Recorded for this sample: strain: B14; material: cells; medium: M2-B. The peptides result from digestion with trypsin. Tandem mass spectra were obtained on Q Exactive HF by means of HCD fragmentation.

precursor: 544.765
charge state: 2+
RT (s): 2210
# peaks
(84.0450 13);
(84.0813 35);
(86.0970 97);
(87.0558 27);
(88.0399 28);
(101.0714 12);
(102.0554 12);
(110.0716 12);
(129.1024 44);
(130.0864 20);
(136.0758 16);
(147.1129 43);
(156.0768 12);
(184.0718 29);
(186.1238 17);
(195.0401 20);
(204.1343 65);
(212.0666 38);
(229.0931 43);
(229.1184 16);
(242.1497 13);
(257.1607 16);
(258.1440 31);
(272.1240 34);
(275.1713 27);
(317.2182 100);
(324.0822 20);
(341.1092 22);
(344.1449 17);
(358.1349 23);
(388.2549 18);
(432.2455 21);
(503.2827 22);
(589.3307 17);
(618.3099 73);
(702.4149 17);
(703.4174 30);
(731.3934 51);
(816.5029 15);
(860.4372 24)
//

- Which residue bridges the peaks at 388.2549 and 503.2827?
  Observed difference: 115.0278. Matching residue: aspartate (D). Residue mass: 115.0269.

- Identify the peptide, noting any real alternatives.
  NNEIDDIQK, 99%

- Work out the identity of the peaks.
  86.0970 = imm L/I, 618.3099 = y5, 731.3934 = y6, 129.1024 = y1-H2O, 229.0931 = b2, 147.1129 = y1, 212.0666 = b2-NH3, 84.0813 = imm K-NH3, 258.1440 = y2-NH3, 88.0399 = imm D, 275.1713 = y2, 87.0558 = a1, 860.4372 = y7, 358.1349 = b3, 503.2827 = y4, 341.1092 = b3-NH3, 130.0864 = y1-NH3, 388.2549 = y3, 344.1449 = IDD internal, 229.1184 = ID internal, 257.1607 = y2-H2O, 242.1497 = IQ internal, 84.0450 = imm E-H2O, 101.0714 = imm Q, 102.0554 = imm E

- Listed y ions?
  y1, y2, y3, y4, y5, y6 and y7.